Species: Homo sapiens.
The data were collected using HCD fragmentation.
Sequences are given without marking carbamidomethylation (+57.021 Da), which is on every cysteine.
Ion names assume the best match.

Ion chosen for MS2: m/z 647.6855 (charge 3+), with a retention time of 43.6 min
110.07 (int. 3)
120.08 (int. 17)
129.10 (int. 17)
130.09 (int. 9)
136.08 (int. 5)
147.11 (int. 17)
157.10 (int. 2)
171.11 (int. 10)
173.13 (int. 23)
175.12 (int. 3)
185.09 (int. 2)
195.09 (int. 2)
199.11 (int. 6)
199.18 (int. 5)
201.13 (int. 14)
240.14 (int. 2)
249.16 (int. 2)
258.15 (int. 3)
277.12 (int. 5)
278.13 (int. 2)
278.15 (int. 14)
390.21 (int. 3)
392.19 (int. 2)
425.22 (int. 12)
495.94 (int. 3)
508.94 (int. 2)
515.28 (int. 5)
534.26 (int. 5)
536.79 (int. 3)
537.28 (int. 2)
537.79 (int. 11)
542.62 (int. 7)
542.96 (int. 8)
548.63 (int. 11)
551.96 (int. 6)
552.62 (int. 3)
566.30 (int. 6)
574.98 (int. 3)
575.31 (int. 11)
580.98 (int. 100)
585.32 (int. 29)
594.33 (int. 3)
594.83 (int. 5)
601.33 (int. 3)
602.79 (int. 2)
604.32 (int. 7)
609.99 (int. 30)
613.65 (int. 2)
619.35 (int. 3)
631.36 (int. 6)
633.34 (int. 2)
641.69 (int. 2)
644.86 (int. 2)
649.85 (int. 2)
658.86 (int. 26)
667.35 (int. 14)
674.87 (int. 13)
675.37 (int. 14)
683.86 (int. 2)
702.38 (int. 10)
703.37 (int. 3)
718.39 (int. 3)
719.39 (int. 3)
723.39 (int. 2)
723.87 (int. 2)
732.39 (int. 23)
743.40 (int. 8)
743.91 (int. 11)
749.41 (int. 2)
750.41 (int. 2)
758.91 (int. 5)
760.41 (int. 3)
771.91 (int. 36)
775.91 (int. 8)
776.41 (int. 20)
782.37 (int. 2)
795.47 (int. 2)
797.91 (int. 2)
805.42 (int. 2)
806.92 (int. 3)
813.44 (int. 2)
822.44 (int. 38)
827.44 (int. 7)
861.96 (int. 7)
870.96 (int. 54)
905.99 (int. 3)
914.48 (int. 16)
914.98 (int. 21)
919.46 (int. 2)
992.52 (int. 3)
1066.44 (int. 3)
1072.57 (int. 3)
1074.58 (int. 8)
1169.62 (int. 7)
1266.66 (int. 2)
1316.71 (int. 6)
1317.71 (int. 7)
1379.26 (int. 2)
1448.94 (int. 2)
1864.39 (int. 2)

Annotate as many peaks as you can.
147.11	y1+
278.15	y2+
425.22	y3+
667.35	y5+
782.37	y6+
992.52	y8+
631.36	y10++
674.87	y11++
743.40	y12++
771.91	y13++
822.44	y14++
548.63	y14+++
870.96	y15++
580.98	y15+++
914.48	y16++
609.99	y16+++
201.13	b2+
758.91	b14++
129.10	y1-H2O+
130.09	y1-NH3+
566.30	y9-NH3++
813.44	y14-H2O++
861.96	y15-H2O++
515.28	b10-NH3++
750.41	b14-NH3++
173.13	a2+
641.69	precursor-H2O+++
390.21	int LEF
110.07	immonium H
120.08	immonium F
675.37	y11++ M+1
743.91	y12++ M+1
914.98	y16++ M+1

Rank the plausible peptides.
ISPTGHSLRPLDLEFMK (0.99)